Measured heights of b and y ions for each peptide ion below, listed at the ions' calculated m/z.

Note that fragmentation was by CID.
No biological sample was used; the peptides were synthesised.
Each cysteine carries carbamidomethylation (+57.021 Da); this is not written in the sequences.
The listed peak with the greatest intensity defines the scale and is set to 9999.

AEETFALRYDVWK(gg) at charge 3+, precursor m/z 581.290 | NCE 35
201.0870|1500(b2) 261.1557|1200(y1)
330.1296|300(b3) 412.7005|300(y5(2+))
431.1772|400(b4) 447.2350|1899(y2)
459.7376|300(b8(2+)) 490.7511|700(y6(2+))
541.2693|200(b9(2+)) 546.3035|700(y3)
547.2931|900(y7(2+)) 598.7828|400(b10(2+))
648.3170|1000(b11(2+)) 649.2828|200(b6)
656.3458|1700(y9(2+)) 661.3304|300(y4)
706.8697|2099(y10(2+)) 741.3566|900(b12(2+))
762.3668|2900(b7) 771.3910|9999(y11(2+))
824.3937|400(y5) 835.9123|600(y12(2+))
918.4680|200(b8) 1295.6266|100(b11)

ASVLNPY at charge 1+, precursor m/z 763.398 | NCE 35
258.1448|300(b3) 279.1339|2199(y2)
371.2289|800(b4) 393.1768|2400(y3)
485.2718|9999(b5) 506.2609|600(y4)
582.3246|800(b6) 605.3293|400(y5)

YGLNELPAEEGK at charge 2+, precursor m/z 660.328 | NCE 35
204.1343|200(y2) 221.0921|300(b2)
315.6583|300(y6(2+)) 333.1768|400(y3)
334.1761|400(b3) 448.2191|600(b4)
462.2195|300(y4) 533.2566|500(y5)
550.2852|800(y10(2+)) 577.2617|1200(b5)
578.7958|400(y11(2+)) 630.3093|9999(y6)
690.3457|1600(b6) 743.3934|5000(y7)
858.4356|200(b8) 872.4360|1899(y8)
986.4789|2700(y9) 987.4782|1700(b9)
1099.5630|400(y10) 1116.5208|500(b10)
1156.5845|300(y11)

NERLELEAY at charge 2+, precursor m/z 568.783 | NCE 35
182.0812|2099(y1) 244.0928|200(b2)
253.1183|2600(y2) 378.2060|100(b6(2+))
382.1609|600(y3) 400.1939|400(b3)
442.7273|1400(b7(2+)) 478.2458|9999(b8(2+))
495.2449|1200(y4) 513.2780|500(b4)
624.2875|200(y5) 642.3206|2099(b5)
737.3716|200(y6) 755.4046|2700(b6)
884.4472|5800(b7) 893.4727|400(y7)
955.4843|5898(b8)